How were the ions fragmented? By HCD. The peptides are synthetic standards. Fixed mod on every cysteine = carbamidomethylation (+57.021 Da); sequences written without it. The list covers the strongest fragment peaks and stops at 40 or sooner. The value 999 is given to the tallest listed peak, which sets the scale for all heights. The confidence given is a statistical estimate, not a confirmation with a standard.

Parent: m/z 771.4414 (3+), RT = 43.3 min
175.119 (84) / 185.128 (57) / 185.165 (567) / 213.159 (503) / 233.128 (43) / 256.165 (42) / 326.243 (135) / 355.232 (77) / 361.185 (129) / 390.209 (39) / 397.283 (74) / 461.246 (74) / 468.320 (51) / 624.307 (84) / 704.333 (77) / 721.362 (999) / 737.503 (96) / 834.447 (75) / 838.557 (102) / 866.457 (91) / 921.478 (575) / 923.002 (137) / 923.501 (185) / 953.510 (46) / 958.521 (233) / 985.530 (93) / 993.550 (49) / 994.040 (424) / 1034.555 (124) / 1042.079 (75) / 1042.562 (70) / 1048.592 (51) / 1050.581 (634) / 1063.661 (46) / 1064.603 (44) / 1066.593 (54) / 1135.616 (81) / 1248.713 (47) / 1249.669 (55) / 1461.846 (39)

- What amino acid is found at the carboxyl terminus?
  R, arginine.

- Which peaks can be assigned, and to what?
  721.362	y6
1050.581	y19^2
921.478	y8
185.165	a2
213.159	b2
994.040	y18^2
958.521	y17^2
923.501	y16^2+i
923.002	y16^2
326.243	b3
361.185	y6^2
1034.555	y9
838.557	b8
737.503	b7
985.530	y18-17^2
866.457	y15^2
624.307	y5
175.119	y1
1135.616	y10
704.333	y6-17
1042.079	y19-17^2
834.447	y7
397.283	b4
461.246	y4
185.128	int. IA
468.320	b5
1063.661	b10
256.165	int. IAA
1461.846	b14-17
390.209	y3

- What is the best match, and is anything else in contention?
  1) VIIAALRTPQNTISIPYASQR - firm

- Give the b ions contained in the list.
  b2, b3, b4, b5, b7, b8 and b10.

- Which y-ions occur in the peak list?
  y1, y3, y4, y5, y6, y7, y8, y9, y10, y15, y16, y17, y18 and y19.